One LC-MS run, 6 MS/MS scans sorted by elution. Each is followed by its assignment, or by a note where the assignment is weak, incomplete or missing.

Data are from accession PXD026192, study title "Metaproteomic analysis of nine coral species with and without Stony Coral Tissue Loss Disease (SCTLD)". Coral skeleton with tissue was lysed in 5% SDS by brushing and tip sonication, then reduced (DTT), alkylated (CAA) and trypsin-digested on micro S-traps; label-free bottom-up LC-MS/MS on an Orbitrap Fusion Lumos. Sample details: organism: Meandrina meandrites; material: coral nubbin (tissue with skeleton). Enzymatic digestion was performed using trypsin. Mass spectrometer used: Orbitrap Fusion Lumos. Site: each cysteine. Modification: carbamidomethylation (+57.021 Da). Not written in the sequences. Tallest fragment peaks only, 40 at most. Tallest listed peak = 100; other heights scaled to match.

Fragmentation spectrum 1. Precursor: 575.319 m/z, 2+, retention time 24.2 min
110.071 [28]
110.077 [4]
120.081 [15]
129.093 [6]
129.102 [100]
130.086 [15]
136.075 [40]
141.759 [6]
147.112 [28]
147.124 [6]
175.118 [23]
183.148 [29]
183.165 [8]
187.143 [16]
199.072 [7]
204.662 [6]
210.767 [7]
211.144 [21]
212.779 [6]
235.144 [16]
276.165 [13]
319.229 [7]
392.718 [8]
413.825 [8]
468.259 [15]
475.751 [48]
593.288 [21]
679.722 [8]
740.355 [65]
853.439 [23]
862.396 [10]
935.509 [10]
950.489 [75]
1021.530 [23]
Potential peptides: {"KAPLFTSETR": 0.99}
Modified residues: none
Molecular formula: C51H84N14O16
Monoisotopic mass: 1148.6190 Da
Intensity explained: 49%
Interpreted peaks:
110.071 [28] ?
110.077 [4] ?
120.081 [15] Imm-F
129.093 [6] ?
129.102 [100] ?
130.086 [15] ?
136.075 [40] ?
141.759 [6] ?
147.112 [28] ?
147.124 [6] ?
175.118 [23] y1
183.148 [29] int PL-CO
183.165 [8] ?
187.143 [16] ?
199.072 [7] ?
204.662 [6] ?
210.767 [7] ?
211.144 [21] int PL
212.779 [6] ?
235.144 [16] ?
276.165 [13] y2
319.229 [7] ?
392.718 [8] ?
413.825 [8] ?
468.259 [15] ?
475.751 [48] y8²⁺
593.288 [21] y5
679.722 [8] ?
740.355 [65] y6
853.439 [23] y7
862.396 [10] ?
935.509 [10] ?
950.489 [75] y8
1021.530 [23] y9

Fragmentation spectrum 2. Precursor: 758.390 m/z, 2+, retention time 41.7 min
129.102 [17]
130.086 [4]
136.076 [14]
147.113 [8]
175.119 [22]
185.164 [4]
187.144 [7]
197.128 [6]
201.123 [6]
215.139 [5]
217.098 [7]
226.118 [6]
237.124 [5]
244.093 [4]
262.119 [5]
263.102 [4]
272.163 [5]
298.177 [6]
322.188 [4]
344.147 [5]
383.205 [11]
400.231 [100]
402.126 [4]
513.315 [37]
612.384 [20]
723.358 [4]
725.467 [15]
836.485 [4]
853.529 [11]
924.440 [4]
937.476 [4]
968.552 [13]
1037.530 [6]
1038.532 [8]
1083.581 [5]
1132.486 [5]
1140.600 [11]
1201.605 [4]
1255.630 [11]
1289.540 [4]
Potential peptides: {"LTTYTTLMQASTGK": 0.60}
Interpreted peaks:
129.102 [17] y1-H2O
130.086 [4] y1-NH3
136.076 [14] Imm-Y
147.113 [8] y1
175.119 [22] ?
185.164 [4] ?
187.144 [7] a2
197.128 [6] b2-H2O
201.123 [6] ?
215.139 [5] b2
217.098 [7] ?
226.118 [6] ?
237.124 [5] ?
244.093 [4] ?
262.119 [5] ?
263.102 [4] ?
272.163 [5] ?
298.177 [6] b3-H2O
322.188 [4] ?
344.147 [5] ?
383.205 [11] ?
400.231 [100] ?
402.126 [4] ?
513.315 [37] ?
612.384 [20] ?
723.358 [4] ?
725.467 [15] ?
836.485 [4] ?
853.529 [11] ?
924.440 [4] ?
937.476 [4] ?
968.552 [13] ?
1037.530 [6] y10
1038.532 [8] ?
1083.581 [5] ?
1132.486 [5] ?
1140.600 [11] ?
1201.605 [4] ?
1255.630 [11] ?
1289.540 [4] ?

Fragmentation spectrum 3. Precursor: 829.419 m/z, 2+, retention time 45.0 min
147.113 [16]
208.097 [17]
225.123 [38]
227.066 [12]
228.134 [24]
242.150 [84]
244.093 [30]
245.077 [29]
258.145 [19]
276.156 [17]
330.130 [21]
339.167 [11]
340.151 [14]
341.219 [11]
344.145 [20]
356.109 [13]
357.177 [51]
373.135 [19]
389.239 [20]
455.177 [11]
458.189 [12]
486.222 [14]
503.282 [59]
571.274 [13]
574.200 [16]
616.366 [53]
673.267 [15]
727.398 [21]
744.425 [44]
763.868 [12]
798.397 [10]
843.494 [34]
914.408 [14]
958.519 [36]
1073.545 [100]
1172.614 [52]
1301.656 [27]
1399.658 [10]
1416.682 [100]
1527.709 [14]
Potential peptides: {"LQDEVDDVQLNLEK": 0.99}
Modified residues: none
Molecular formula: C70H116N18O28
Monoisotopic mass: 1656.8206 Da
Intensity explained: 92%
Interpreted peaks:
147.113 [16] y1
208.097 [17] ?
225.123 [38] b2-NH3
227.066 [12] int DE-H2O
228.134 [24] int VQ
242.150 [84] b2
244.093 [30] int QD
245.077 [29] int DE
258.145 [19] y2-H2O
276.156 [17] y2
330.130 [21] int VDD
339.167 [11] b3-H2O
340.151 [14] b3-NH3
341.219 [11] int VQL
344.145 [20] int DEV
356.109 [13] ?
357.177 [51] b3
373.135 [19] int QDE
389.239 [20] y3
455.177 [11] ?
458.189 [12] int DDVQ
486.222 [14] b4
503.282 [59] y4
571.274 [13] ?
574.200 [16] ?
616.366 [53] y5
673.267 [15] ?
727.398 [21] y6-NH3
744.425 [44] y6
763.868 [12] y13-H2O²⁺
798.397 [10] ?
843.494 [34] y7
914.408 [14] b8
958.519 [36] y8
1073.545 [100] y9
1172.614 [52] y10
1301.656 [27] y11
1399.658 [10] y12-NH3
1416.682 [100] y12
1527.709 [14] y13-NH3

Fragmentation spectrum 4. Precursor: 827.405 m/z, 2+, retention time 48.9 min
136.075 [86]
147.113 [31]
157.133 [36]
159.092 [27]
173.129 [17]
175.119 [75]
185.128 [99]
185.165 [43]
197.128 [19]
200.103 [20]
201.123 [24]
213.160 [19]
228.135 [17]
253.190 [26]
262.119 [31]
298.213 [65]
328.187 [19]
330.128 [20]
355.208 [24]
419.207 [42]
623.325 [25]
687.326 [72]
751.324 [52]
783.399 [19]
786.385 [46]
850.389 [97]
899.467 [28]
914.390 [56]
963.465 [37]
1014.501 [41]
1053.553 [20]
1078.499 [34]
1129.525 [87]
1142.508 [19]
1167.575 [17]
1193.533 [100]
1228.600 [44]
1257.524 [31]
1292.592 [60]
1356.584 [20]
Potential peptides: {"LAIVDDLYGM[Oxidation]QPM[Oxidation]R": 0.99}
Modified residues: oxidation on M10 and oxidation on M13
Molecular formula: C71H116N18O23S2
Monoisotopic mass: 1652.7902 Da
Intensity explained: 63%
Interpreted peaks:
136.075 [86] Imm-Y
147.113 [31] ?
157.133 [36] a2
159.092 [27] ?
173.129 [17] ?
175.119 [75] y1
185.128 [99] b2
185.165 [43] ?
197.128 [19] ?
200.103 [20] ?
201.123 [24] ?
213.160 [19] ?
228.135 [17] ?
253.190 [26] ?
262.119 [31] ?
298.213 [65] b3
328.187 [19] int IVD
330.128 [20] int VDD
355.208 [24] y3-CH4SO
419.207 [42] y3
623.325 [25] ?
687.326 [72] y6-CH4SO
751.324 [52] y6
783.399 [19] ?
786.385 [46] ?
850.389 [97] y7-CH4SO
899.467 [28] ?
914.390 [56] y7
963.465 [37] y8-CH4SO
1014.501 [41] ?
1053.553 [20] ?
1078.499 [34] y9-CH4SO
1129.525 [87] ?
1142.508 [19] y9
1167.575 [17] ?
1193.533 [100] y10-CH4SO
1228.600 [44] ?
1257.524 [31] y10
1292.592 [60] y11-CH4SO
1356.584 [20] y11

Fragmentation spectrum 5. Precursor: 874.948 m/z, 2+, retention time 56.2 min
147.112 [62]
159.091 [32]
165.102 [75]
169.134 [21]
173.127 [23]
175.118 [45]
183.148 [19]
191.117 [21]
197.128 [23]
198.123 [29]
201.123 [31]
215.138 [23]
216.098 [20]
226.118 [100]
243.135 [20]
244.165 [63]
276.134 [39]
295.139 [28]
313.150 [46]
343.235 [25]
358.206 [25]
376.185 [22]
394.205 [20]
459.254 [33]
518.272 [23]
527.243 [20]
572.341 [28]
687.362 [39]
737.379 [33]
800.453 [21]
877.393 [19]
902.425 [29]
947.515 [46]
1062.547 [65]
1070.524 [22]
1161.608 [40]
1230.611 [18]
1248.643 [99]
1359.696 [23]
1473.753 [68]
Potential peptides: {"FQPQSVDFLDITNPK": 0.99}
Modified residues: none
Molecular formula: C80H121N19O25
Monoisotopic mass: 1747.8781 Da
Intensity explained: 63%
Interpreted peaks:
147.112 [62] y1
159.091 [32] ?
165.102 [75] ?
169.134 [21] ?
173.127 [23] ?
175.118 [45] ?
183.148 [19] ?
191.117 [21] ?
197.128 [23] int IT-H2O
198.123 [29] int QP-CO
201.123 [31] ?
215.138 [23] int IT
216.098 [20] int QS
226.118 [100] int QP
243.135 [20] ?
244.165 [63] y2
276.134 [39] b2
295.139 [28] int PQS-H2O
313.150 [46] int PQS
343.235 [25] ?
358.206 [25] y3
376.185 [22] int DFL
394.205 [20] ?
459.254 [33] y4
518.272 [23] ?
527.243 [20] int PQSVD
572.341 [28] y5
687.362 [39] y6
737.379 [33] y13²⁺
800.453 [21] y7
877.393 [19] ?
902.425 [29] ?
947.515 [46] y8
1062.547 [65] ?
1070.524 [22] ?
1161.608 [40] y10
1230.611 [18] ?
1248.643 [99] y11
1359.696 [23] ?
1473.753 [68] y13

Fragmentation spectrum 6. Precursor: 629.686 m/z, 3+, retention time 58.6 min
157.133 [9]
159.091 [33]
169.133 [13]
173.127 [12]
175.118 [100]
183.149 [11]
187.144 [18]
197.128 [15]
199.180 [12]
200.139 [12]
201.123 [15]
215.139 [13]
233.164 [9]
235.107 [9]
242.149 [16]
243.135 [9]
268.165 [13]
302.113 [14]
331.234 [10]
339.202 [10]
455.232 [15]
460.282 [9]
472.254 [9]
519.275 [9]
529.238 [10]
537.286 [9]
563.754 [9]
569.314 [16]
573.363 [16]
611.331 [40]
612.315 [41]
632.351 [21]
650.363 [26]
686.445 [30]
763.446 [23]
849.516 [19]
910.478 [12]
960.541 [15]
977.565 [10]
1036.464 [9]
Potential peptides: {"VAHQTIIM[Oxidation]QYILELAK": 0.99}
Modified residues: oxidation on M8
Molecular formula: C86H143N21O24S
Monoisotopic mass: 1886.0336 Da
Intensity explained: 34%
Interpreted peaks:
157.133 [9] ?
159.091 [33] ?
169.133 [13] ?
173.127 [12] ?
175.118 [100] ?
183.149 [11] ?
187.144 [18] ?
197.128 [15] ?
199.180 [12] ?
200.139 [12] y2-H2O
201.123 [15] y2-NH3
215.139 [13] ?
233.164 [9] ?
235.107 [9] ?
242.149 [16] ?
243.135 [9] ?
268.165 [13] ?
302.113 [14] ?
331.234 [10] y3
339.202 [10] ?
455.232 [15] ?
460.282 [9] y4
472.254 [9] ?
519.275 [9] b5-H2O
529.238 [10] ?
537.286 [9] b5
563.754 [9] ?
569.314 [16] ?
573.363 [16] y5
611.331 [40] ?
612.315 [41] ?
632.351 [21] b6-H2O
650.363 [26] b6
686.445 [30] y6
763.446 [23] b7
849.516 [19] y7
910.478 [12] b8
960.541 [15] y8-NH3
977.565 [10] y8
1036.464 [9] ?